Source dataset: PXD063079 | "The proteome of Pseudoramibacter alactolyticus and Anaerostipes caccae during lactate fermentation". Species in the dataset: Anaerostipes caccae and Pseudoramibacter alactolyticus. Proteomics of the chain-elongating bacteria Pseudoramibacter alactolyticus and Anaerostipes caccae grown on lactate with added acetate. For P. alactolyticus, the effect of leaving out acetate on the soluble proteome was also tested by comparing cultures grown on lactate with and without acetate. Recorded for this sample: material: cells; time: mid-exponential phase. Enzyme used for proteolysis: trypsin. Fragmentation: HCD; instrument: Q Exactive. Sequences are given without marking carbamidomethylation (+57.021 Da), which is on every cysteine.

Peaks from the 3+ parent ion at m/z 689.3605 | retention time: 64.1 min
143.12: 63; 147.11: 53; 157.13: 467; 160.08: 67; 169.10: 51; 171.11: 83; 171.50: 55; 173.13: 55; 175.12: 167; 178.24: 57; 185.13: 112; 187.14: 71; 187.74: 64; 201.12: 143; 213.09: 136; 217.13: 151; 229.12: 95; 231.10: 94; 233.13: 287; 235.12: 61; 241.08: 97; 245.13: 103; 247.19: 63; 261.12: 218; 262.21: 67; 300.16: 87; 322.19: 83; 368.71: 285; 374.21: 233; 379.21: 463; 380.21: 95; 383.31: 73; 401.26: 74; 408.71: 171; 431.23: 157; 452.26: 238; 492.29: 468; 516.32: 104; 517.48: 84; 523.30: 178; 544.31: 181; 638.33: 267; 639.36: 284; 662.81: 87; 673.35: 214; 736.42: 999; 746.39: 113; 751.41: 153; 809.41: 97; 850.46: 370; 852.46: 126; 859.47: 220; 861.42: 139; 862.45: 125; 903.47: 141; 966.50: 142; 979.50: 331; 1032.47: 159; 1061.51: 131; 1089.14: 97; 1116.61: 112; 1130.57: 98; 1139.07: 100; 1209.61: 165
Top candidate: ALPYLGLETEENPFLGFR
Conf.: 99%
PTMs: none | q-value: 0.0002 | Measured neutral mass: 2065.060 Da | Residues the ladder does not order: A1-L2, P3-E10
Peak identities:
143.12: 63 "n/a"; 147.11: 53 "n/a"; 157.13: 467 "a2"; 160.08: 67 "n/a"; 169.10: 51 "n/a"; 171.11: 83 "n/a"; 171.50: 55 "n/a"; 173.13: 55 "n/a"; 175.12: 167 "y1"; 178.24: 57 "n/a"; 185.13: 112 "b2"; 187.14: 71 "n/a"; 187.74: 64 "n/a"; 201.12: 143 "n/a"; 213.09: 136 "n/a"; 217.13: 151 "n/a"; 229.12: 95 "n/a"; 231.10: 94 "n/a"; 233.13: 287 "n/a"; 235.12: 61 "n/a"; 241.08: 97 "n/a"; 245.13: 103 "n/a"; 247.19: 63 "n/a"; 261.12: 218 "n/a"; 262.21: 67 "n/a"; 300.16: 87 "int(GLE)"; 322.19: 83 "y2"; 368.71: 285 "y6++"; 374.21: 233 "int(LPY)"; 379.21: 463 "y3"; 380.21: 95 "n/a"; 383.31: 73 "n/a"; 401.26: 74 "n/a"; 408.71: 171 "n/a"; 431.23: 157 "int(PYLG)"; 452.26: 238 "n/a"; 492.29: 468 "y4"; 516.32: 104 "n/a"; 517.48: 84 "n/a"; 523.30: 178 "n/a"; 544.31: 181 "int(PYLGL)"; 638.33: 267 "n/a"; 639.36: 284 "y5"; 662.81: 87 "n/a"; 673.35: 214 "int(PYLGLE)"; 736.42: 999 "y6"; 746.39: 113 "n/a"; 751.41: 153 "n/a"; 809.41: 97 "n/a"; 850.46: 370 "y7"; 852.46: 126 "n/a"; 859.47: 220 "n/a"; 861.42: 139 "n/a"; 862.45: 125 "n/a"; 903.47: 141 "n/a"; 966.50: 142 "n/a"; 979.50: 331 "y8"; 1032.47: 159 "n/a"; 1061.51: 131 "n/a"; 1089.14: 97 "n/a"; 1116.61: 112 "n/a"; 1130.57: 98 "n/a"; 1139.07: 100 "n/a"; 1209.61: 165 "n/a"